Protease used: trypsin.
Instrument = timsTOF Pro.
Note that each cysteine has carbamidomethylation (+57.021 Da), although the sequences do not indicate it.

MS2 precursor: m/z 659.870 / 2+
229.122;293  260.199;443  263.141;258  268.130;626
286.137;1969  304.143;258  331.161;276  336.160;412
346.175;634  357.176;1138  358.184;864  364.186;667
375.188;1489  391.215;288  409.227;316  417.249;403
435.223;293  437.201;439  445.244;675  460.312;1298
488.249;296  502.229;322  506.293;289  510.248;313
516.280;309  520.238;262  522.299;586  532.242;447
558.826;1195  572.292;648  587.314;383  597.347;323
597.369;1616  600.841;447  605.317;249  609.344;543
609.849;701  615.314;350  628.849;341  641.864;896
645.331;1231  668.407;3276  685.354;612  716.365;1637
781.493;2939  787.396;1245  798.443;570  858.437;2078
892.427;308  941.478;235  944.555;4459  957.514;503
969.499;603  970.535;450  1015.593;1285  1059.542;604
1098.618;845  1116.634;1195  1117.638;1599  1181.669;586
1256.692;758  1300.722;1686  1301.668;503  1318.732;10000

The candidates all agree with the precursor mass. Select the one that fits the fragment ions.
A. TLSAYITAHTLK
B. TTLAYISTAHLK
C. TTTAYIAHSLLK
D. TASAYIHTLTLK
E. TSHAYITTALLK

TTTAYIAHSLLK, candidate C.

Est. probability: 99%
Annotation: 260.199: y2, 460.312: y4, 597.369: y5, 668.407: y6, 781.493: y7, 944.555: y8, 1015.593: y9, 1116.634: y10, 558.826: y10^2, 609.344: y11^2, 375.188: b4, 1059.542: b10, 1098.618: y10-H2O, 600.841: y11-NH3^2, 286.137: b3-H2O, 357.176: b4-H2O, 520.238: b5-H2O, 1318.732: precursor, 437.201: int. TTAY, 609.849: y11^2 13C, 1117.638: y10 13C